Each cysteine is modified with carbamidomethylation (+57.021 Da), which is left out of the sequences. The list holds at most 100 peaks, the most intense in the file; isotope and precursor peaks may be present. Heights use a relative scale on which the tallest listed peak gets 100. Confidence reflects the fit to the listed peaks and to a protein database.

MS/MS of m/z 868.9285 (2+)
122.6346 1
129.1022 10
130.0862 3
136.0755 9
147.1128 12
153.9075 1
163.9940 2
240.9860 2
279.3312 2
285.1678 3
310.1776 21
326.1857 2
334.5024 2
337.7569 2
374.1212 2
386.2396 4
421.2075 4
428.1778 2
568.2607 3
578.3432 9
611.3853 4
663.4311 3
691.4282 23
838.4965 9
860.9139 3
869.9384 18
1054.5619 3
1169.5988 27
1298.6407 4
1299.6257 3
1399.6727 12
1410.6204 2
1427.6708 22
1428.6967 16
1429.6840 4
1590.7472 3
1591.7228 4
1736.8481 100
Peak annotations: 147.1128 y1 +K, 310.1776 y2 +Y, 568.2607 y4 +EE, 285.1678 b3 +RGA, 578.3432 b6 +PPV, 691.4282 b7 +L, 838.4965 b8 +F, 1054.5619 b10 +SE, 1169.5988 b11 +D, 1298.6407 b12 +E, 1427.6708 b13 +E, 1590.7472 b14 +Y, 129.1022 y1-H2O, 130.0862 y1-NH3, 421.2075 y3-H2O, 663.4311 a7, 1736.8481 precursor, 374.1212 internal EDE, 136.0755 imm. Y
Candidate: RGAPPVLFSEDEEYK
Confidence: 99%
Molecular formula: C78H117N19O26
Calculated monoisotopic mass: 1735.8417 Da
Error: +0.4 ppm
Intensity explained: 76%
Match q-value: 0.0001
From protein: acetyl-CoA C-acetyltransferase (LOC113498020, A0A7E5VZE2)
Protein positions: 238-252
Taxon: Trichoplusia ni
Observed mass: 1735.842 Da

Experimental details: Organisms in this study: Spodoptera frugiperda and Trichoplusia ni. Experimental condition: strain: High Five; material: cells; extract: tryptic peptides, high pH reversed-phase prefractionated; method: MaxQuant Andromeda peak list, HCD FTMS. Cleaved with trypsin. Processing: isotope clusters collapsed and converted to charge 1; other peaks left as measured.